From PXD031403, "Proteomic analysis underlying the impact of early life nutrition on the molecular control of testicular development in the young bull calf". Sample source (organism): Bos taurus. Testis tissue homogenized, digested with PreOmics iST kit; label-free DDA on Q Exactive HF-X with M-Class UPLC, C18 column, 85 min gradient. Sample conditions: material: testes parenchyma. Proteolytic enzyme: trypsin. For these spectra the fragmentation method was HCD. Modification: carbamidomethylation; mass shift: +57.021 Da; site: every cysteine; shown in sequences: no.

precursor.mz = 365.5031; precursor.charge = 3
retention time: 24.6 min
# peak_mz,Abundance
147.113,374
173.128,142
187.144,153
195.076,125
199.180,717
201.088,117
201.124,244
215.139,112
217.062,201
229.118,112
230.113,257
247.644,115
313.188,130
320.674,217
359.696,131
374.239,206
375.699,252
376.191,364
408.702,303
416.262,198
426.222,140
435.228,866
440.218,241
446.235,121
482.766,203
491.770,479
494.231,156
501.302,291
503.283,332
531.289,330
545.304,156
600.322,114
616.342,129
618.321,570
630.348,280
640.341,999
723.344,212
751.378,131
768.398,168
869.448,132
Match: ESCSSHFLK
P(correct): 0.90
Chemical formula: C46H71N13O16S
Calculated mass: 1093.4862 Da
Precursor mass error: +1.1 ppm
Matched intensity: 5%
Cleavages seen: 2 of 8
Protein's organism: Bos taurus
Order not fixed by the main ion series: E1-C3, S4-L8
Peak labels: 147.113 (y1), 359.696 (y6++)
Apparently also in the isolation window: LLTQHENIK, 3+, precursor 365.88. Ions: 374.239 (y3), 503.283 (y4), 640.341 (y5), 768.398 (y6), 869.448 (y7)